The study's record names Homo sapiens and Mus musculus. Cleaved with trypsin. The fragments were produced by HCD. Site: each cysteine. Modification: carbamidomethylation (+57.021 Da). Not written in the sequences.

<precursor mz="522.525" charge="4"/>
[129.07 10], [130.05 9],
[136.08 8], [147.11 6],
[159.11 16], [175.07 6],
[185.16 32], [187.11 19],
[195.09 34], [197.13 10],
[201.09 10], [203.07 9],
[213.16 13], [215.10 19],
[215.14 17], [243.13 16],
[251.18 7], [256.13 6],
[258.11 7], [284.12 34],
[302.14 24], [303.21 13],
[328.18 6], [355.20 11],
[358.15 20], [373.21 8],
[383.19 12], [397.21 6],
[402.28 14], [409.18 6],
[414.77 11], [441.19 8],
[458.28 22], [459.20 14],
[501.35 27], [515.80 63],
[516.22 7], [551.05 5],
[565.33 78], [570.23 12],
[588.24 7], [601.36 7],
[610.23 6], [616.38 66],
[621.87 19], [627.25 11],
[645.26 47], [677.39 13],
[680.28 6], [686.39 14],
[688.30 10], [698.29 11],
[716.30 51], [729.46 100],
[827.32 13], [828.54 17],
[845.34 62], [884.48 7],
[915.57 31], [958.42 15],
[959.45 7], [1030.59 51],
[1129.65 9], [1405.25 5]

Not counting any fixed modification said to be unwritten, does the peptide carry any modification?
Nope.

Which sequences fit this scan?
GHYTEGAELVDSVLDVVRK (high, 99%)

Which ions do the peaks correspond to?
729.46 y(6), 565.33 y(10)(2+), 616.38 y(5), 515.80 y(9)(2+), 845.34 b(8), 716.30 b(7), 1030.59 y(9), 645.26 b(6), 284.12 int VDS-H2O, 195.09 b(2), 185.16 int LV-CO, 915.57 y(8), 501.35 y(4), 302.14 int VDS, 458.28 y(8)(2+), 358.15 b(3), 621.87 y(11)(2+), 215.10 int VD, 187.11 int SV, 828.54 y(7), 215.14 int EL-CO, 159.11 int SV-CO, 243.13 int EL, 958.42 b(9), 402.28 y(3), 459.20 b(4), 686.39 y(12)(2+), 827.32 b(8)-H2O, 303.21 y(2), 213.16 int LV, 677.39 y(12)-H2O(2+), 570.23 b(5)-H2O, 627.25 b(6)-H2O, 414.77 y(7)(2+), 698.29 b(7)-H2O, 201.09 int AE, 688.30 a(7), 129.07 int GA, 1129.65 y(10), 203.07 int DS, 136.08 immonium Y, 441.19 b(4)-H2O, 588.24 b(5), 258.11 int EGA, 251.18 y(4)(2+), 328.18 int LVD, 147.11 y(1), 175.07 int DS-CO

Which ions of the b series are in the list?
b2, b3, b4, b5, b6, b7, b8 and b9.

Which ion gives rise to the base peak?
m/z: 729.46 | Ion: y(6) | Description: the last 6 residues (LDVVRK), charge 1+